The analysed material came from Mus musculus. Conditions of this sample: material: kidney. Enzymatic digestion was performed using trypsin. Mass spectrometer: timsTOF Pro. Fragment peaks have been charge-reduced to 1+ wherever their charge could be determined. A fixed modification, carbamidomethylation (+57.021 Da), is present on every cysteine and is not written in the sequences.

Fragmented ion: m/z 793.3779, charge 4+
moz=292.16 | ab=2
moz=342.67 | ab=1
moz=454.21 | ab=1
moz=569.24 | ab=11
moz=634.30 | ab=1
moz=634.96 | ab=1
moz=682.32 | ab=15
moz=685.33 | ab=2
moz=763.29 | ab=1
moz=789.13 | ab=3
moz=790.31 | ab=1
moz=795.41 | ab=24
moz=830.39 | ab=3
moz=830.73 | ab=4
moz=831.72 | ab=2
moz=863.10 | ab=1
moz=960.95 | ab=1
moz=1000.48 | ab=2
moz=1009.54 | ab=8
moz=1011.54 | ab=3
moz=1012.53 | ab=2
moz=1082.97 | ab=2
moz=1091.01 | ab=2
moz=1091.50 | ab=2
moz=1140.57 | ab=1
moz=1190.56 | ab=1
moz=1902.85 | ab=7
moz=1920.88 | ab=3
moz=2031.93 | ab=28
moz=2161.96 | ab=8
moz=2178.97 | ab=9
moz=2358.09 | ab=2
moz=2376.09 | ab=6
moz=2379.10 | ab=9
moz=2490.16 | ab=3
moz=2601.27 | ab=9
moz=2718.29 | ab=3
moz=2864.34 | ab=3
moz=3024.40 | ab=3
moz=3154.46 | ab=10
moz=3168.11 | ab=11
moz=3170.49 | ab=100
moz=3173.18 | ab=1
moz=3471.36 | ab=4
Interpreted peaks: 292.16: b2; 454.21: y3; 569.24: y4; 634.96: b15(3+); 682.32: y5; 789.13: precursor-NH3(4+); 795.41: y6; 830.39: b19(3+); 1009.54: y7; 1091.50: y16(2+); 1140.57: y8; 1902.85: b15; 2161.96: b17; 2358.09: b18-H2O; 2376.09: b18; 2864.34: b22; 3024.40: b23; 3170.49: precursor
Putative IDs:
1. YKPVCNQVECHPYLNQMK(hib)LLDFCK (weak)